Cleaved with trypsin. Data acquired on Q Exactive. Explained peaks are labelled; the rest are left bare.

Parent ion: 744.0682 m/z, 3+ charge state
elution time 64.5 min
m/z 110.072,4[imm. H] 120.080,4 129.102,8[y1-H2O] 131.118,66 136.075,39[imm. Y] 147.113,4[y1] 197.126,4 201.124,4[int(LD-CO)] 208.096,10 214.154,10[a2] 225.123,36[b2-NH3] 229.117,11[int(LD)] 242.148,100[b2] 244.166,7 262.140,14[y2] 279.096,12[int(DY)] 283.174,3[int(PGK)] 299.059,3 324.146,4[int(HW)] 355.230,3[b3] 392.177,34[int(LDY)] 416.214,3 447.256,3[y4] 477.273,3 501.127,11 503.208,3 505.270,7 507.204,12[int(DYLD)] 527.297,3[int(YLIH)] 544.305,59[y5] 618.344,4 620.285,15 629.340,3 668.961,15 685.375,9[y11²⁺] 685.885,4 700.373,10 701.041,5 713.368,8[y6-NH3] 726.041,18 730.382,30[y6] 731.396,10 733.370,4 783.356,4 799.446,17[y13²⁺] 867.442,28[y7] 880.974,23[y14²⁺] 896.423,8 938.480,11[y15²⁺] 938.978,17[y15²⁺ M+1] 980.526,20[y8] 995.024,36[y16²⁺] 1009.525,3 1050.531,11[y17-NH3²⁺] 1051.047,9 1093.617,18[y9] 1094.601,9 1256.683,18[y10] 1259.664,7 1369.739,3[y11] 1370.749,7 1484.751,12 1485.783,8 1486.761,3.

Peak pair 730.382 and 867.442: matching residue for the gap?
The residue mass of histidine (H) is 137.059, which matches the gap of 137.060.

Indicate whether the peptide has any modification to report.
None.

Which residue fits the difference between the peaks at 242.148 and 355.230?
Difference 113.082, in line with leucine or isoleucine (L/I) (residue mass 113.084).

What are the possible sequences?
LQLDYLDLYLIHWPGKDK 0.99